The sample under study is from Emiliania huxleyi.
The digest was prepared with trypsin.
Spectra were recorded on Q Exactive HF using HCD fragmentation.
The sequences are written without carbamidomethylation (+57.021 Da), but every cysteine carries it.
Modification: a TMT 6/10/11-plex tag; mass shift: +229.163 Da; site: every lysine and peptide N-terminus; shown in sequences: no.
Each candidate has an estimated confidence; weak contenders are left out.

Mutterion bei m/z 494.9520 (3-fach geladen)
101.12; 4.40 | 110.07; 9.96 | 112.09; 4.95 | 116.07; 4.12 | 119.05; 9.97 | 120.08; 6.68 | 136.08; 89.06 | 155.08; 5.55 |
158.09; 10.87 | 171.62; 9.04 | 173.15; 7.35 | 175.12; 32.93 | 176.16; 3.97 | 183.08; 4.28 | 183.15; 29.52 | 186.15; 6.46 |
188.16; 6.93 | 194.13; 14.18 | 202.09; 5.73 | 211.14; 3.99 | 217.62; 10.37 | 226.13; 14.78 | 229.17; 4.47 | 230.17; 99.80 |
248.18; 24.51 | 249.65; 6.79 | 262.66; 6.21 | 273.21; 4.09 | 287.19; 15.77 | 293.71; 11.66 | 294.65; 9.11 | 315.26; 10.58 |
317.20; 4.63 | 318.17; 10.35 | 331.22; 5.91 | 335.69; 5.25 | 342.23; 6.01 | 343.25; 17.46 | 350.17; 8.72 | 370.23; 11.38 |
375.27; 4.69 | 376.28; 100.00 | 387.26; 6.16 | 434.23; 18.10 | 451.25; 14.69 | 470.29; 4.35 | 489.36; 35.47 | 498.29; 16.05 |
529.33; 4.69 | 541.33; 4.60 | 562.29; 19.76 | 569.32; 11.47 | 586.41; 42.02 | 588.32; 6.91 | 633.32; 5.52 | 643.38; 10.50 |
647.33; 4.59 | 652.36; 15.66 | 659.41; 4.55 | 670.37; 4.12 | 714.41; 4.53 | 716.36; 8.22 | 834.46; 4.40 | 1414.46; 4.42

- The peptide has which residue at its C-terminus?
  That is lysine (K).

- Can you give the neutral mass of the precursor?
  (m/z − 1.00728) × 3 = 1481.834 Da.

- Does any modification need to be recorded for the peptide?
  The answer is yes: oxidation on M2.

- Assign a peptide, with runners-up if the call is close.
  GM[Oxidation]QATYPIK, probability 99%

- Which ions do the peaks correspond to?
  376.28 is y1; 489.36 is y2; 586.41 is y3; 293.71 is y3++; 287.19 is b1; 434.23 is b2; 562.29 is b3; 633.32 is b4; 370.23 is b2-CH4SO; 498.29 is b3-CH4SO; 569.32 is b4-CH4SO; 670.37 is b5-CH4SO; 716.36 is b5-H2O; 136.08 is Y immonium; 230.17 is tag ion

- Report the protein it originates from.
  Translocon Sec61/SecY plug domain-containing protein (EMIHUDRAFT_457349, R1CUC6), residues 279 to 287.

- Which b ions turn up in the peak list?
  b1, b2, b3 and b4.

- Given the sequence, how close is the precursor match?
  The mass error is +1.6 ppm, as the calculated m/z is 494.9512.

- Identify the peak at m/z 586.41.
  Identity of m/z 586.41: y3 - the last 3 residues (PIK), charge 1+.